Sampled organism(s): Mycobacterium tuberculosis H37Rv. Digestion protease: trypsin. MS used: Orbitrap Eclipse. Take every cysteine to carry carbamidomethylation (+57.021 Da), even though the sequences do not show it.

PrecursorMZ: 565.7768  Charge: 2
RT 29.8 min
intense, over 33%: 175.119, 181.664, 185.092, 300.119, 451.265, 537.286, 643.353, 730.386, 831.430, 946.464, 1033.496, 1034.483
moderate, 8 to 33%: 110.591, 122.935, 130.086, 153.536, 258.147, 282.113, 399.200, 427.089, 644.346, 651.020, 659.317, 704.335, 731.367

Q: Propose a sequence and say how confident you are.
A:
1. PSDTSPNGLSR (prob. 0.99)

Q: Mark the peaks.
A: 643.353 = y6, 1033.496 = y10, 831.430 = y8, 175.119 = y1, 730.386 = y7, 946.464 = y9, 185.092 = b2, 300.119 = b3, 282.113 = b3-H2O, 258.147 = internal GLS